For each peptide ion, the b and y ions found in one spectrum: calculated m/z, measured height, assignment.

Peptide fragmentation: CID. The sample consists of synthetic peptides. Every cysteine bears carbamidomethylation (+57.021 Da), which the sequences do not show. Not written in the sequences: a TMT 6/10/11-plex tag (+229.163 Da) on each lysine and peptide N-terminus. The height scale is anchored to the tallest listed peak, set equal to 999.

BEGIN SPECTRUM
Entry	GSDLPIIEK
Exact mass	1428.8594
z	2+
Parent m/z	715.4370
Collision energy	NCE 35
{287.192, 10} = b1
{374.224, 30} = b2
{376.276, 160} = y1
{471.315, 20} = y6^2+
{489.251, 999} = b3
{505.318, 120} = y2
{602.335, 250} = b4
{618.402, 120} = y3
{699.387, 30} = b5
{731.486, 30} = y4
{812.472, 110} = b6
{828.539, 500} = y5
{925.556, 100} = b7
{941.623, 729} = y6
{1054.598, 140} = b8
{1056.650, 30} = y7
{1143.682, 30} = y8
END SPECTRUM

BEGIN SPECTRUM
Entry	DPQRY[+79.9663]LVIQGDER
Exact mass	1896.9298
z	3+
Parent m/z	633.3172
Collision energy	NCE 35
{304.162, 529} = y2
{345.197, 509} = b1
{363.708, 20} = b4^2+
{476.210, 70} = y4
{485.223, 80} = b5^2+
{541.765, 230} = b6^2+
{570.308, 20} = b3
{586.771, 30} = y9^2+
{591.299, 440} = b7^2+
{604.269, 70} = y5
{647.842, 140} = b8^2+
{664.822, 10} = y10^2+
{711.871, 180} = b9^2+
{717.353, 120} = y6
{728.851, 160} = y11^2+
{740.382, 30} = b10^2+
{777.377, 969} = y12^2+
{797.895, 999} = b11^2+
{816.421, 60} = y7
{862.416, 50} = b12^2+
{929.505, 10} = y8
{1082.523, 30} = b6
{1181.592, 70} = b7
{1294.676, 30} = b8
END SPECTRUM

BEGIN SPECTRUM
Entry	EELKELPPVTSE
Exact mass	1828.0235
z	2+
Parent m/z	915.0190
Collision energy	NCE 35
{359.213, 20} = b1
{488.255, 40} = b2
{532.261, 40} = y5
{601.339, 460} = b3
{629.314, 799} = y6
{649.392, 240} = b7^2+
{671.395, 20} = y10^2+
{697.918, 60} = b8^2+
{735.916, 20} = y11^2+
{742.398, 50} = y7
{747.453, 270} = b9^2+
{797.976, 210} = b10^2+
{841.492, 130} = b11^2+
{871.441, 30} = y8
{958.597, 50} = b4
{1087.640, 270} = b5
{1200.724, 999} = b6
{1228.699, 20} = y9
{1297.777, 20} = b7
{1341.783, 20} = y10
{1470.825, 10} = y11
{1493.898, 20} = b9
END SPECTRUM

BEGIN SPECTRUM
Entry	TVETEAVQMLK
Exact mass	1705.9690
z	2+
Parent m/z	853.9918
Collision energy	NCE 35
{331.218, 330} = b1
{376.276, 949} = y1
{430.286, 370} = b2
{489.360, 609} = y2
{559.329, 839} = b3
{620.400, 649} = y3
{660.377, 330} = b4
{688.886, 10} = y10^2+
{748.459, 919} = y4
{789.419, 999} = b5
{847.527, 330} = y5
{860.456, 539} = b6
{918.564, 799} = y6
{959.525, 959} = b7
{1047.607, 290} = y7
{1087.583, 649} = b8
{1148.655, 759} = y8
{1218.624, 460} = b9
{1277.697, 470} = y9
{1331.708, 450} = b10
{1376.766, 320} = y10
END SPECTRUM

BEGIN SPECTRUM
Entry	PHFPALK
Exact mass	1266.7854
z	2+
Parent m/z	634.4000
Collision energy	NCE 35
{376.276, 190} = y1
{402.763, 10} = y5^2+
{464.282, 240} = b2
{489.360, 80} = y2
{560.397, 50} = y3
{611.350, 629} = b3
{657.450, 999} = y4
{708.403, 20} = b4
{779.440, 50} = b5
{804.518, 240} = y5
{892.524, 80} = b6
{941.577, 60} = y6
END SPECTRUM

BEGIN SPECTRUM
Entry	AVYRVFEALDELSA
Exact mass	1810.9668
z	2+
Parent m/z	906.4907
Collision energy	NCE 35
{301.207, 45} = b1
{400.276, 182} = b2
{534.241, 68} = y5
{547.813, 68} = b7^2+
{563.339, 659} = b3
{583.332, 68} = b8^2+
{639.874, 45} = b9^2+
{647.325, 23} = y6
{697.388, 636} = b10^2+
{706.856, 45} = y12^2+
{718.362, 272} = y7
{719.440, 91} = b4
{756.391, 68} = y13^2+
{761.909, 999} = b11^2+
{818.509, 772} = b5
{847.404, 182} = y8
{861.967, 568} = b13^2+
{965.577, 45} = b6
{1094.620, 91} = b7
{1165.657, 45} = b8
{1249.642, 23} = y11
{1278.741, 91} = b9
{1393.768, 45} = b10
{1412.706, 45} = y12
{1522.810, 45} = b11
{1635.894, 23} = b12
END SPECTRUM